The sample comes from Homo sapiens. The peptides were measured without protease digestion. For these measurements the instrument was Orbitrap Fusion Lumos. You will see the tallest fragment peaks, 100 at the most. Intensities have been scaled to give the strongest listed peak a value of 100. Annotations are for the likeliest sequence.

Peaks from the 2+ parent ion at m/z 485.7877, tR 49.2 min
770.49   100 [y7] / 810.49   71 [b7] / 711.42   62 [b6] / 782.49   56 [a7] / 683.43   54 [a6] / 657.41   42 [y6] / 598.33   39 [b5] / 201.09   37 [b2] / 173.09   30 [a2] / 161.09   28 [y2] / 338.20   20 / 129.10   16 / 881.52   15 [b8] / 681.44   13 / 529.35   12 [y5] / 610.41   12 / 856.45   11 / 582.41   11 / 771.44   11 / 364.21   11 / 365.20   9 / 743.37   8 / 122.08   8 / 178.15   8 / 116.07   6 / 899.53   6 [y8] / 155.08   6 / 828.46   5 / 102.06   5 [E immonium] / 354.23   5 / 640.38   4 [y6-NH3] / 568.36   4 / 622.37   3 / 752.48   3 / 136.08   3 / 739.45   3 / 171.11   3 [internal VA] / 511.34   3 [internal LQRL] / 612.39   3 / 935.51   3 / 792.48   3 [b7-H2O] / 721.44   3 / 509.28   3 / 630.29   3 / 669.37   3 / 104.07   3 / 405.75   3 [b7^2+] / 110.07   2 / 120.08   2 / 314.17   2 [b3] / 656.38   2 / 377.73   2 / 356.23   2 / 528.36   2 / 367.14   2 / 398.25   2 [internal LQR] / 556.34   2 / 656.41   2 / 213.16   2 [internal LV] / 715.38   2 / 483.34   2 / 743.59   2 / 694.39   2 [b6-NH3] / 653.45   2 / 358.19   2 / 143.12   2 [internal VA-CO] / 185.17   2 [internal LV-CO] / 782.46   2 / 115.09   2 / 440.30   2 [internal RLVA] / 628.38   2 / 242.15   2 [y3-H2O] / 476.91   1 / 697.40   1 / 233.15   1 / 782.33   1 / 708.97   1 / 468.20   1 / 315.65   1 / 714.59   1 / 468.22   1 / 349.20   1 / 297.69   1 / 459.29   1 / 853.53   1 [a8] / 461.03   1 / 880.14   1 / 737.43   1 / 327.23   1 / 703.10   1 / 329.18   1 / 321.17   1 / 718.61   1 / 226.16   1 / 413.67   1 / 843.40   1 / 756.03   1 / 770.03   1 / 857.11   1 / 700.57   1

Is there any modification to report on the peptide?
No, nothing to report.

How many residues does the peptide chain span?
It has 9 residues.

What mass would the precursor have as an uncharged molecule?
Applying (m/z − 1.00728) × 2 yields 969.561 Da.

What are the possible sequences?
AELQRLVAA
Certainty: almost certain

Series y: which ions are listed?
y2, y5, y6, y7 and y8.